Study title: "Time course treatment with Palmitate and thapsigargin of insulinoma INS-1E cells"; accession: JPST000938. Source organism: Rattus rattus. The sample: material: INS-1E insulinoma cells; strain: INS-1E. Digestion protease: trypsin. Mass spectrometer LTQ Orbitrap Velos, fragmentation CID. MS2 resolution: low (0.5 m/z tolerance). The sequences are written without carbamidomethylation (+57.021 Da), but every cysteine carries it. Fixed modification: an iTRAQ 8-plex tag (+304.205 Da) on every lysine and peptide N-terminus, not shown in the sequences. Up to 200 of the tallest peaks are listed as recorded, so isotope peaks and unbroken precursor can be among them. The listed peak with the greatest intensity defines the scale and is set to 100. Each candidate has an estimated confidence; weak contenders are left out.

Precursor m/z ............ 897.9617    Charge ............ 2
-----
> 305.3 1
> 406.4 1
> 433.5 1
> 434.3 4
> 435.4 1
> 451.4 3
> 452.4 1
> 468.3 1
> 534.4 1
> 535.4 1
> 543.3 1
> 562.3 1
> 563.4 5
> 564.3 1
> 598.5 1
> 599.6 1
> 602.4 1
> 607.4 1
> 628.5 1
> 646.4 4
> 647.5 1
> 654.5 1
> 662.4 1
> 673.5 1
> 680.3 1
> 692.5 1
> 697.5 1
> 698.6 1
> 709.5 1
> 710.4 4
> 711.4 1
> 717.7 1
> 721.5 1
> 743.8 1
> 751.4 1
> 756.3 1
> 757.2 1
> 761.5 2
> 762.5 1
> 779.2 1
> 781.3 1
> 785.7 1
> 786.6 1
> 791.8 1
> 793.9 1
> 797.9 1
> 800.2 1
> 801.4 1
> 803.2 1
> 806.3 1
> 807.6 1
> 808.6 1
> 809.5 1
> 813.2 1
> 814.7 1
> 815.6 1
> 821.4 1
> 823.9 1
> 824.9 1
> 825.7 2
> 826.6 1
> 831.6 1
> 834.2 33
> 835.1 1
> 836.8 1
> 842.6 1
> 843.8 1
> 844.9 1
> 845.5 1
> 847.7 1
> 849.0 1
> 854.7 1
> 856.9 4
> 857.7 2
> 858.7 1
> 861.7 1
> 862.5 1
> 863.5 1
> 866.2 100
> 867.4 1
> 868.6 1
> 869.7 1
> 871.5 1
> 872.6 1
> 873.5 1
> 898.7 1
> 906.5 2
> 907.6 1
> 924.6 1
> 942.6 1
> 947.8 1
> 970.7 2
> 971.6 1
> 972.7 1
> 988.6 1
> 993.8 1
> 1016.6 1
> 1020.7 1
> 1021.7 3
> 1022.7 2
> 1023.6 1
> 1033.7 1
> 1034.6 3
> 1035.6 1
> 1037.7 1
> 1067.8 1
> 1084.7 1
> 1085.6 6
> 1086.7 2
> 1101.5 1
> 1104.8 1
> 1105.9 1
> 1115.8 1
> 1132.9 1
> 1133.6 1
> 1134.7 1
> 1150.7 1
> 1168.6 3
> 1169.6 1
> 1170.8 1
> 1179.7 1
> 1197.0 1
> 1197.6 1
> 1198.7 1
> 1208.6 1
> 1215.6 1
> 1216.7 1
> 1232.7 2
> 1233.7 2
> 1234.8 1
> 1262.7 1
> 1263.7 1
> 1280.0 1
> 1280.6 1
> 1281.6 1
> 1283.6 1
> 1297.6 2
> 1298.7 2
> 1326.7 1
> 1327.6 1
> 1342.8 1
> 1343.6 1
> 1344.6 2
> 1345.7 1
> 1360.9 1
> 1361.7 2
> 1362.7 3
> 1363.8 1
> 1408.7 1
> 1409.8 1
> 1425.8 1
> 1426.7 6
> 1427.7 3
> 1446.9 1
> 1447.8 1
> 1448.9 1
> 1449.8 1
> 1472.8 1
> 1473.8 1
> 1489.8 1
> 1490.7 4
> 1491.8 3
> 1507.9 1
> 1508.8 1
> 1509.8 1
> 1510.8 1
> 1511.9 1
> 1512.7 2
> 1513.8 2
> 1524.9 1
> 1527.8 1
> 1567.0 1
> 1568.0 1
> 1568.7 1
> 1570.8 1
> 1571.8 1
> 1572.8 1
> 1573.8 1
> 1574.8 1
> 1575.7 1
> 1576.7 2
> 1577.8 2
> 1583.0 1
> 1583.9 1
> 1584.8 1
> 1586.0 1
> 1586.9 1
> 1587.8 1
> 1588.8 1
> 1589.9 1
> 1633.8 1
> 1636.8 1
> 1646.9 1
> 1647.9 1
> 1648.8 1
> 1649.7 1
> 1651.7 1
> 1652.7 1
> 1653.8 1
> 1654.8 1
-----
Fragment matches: y1 (451.4); y6 (1085.6); y8 (1361.7); b2 (563.4); b3 (710.4); b6 (1034.6); y1+i (452.4); b2+i (564.3); b3+i (711.4); b6+i (1035.6); y6+i (1086.7)
Suggested sequence: EEM[Oxidation]PVQYM[Oxidation]K, probability 0.90
Theoretical neutral mass: 1793.9153 Da | Precursor error: -3.6 ppm | Explained intensity: 9% | Source protein: Beta-hexosaminidase subunit alpha (Hexa, Q641X3) | Residues: 393-401 | Order taken from the database: P4-Q6, Y7-M8